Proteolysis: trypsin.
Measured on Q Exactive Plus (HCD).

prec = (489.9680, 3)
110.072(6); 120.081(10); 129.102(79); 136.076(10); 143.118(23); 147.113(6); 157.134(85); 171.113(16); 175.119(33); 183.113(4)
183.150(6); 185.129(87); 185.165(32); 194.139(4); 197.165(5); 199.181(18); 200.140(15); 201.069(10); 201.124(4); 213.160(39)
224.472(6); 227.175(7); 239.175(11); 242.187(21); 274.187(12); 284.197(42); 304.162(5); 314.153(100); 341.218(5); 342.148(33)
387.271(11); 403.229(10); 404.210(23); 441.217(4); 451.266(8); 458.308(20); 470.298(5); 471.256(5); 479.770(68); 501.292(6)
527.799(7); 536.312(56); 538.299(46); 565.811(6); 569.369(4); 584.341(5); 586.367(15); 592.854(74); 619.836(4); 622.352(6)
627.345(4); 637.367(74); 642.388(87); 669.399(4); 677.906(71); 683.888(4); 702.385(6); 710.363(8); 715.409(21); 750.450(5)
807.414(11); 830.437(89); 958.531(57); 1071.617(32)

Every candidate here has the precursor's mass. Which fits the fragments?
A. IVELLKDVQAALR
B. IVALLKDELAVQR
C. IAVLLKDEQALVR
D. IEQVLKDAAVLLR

C, namely IAVLLKDEQALVR. Matched b and y fragment ions: 3 for A, 12 for B, 17 for C and 2 for D.

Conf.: almost certain
Peak annotations: int AV-CO at 143.118; a2 at 157.134; int AV at 171.113; y1 at 175.119; b2 at 185.129; int VL-CO at 185.165; y3++ at 194.139; int LL-CO at 199.181; int VL at 213.160; int LL at 227.175; int LK at 242.187; y2 at 274.187; b3 at 284.197; y3 at 387.271; y4 at 458.308; int LLKD at 470.298; y8-NH3++ at 471.256; y8++ at 479.770; y9-NH3++ at 527.799; y9++ at 536.312; y10-NH3++ at 584.341; y5 at 586.367; y10++ at 592.854; y11++ at 642.388; y12-NH3++ at 669.399; y12++ at 677.906; y6 at 715.409; y7 at 830.437; y8 at 958.531; y9 at 1071.617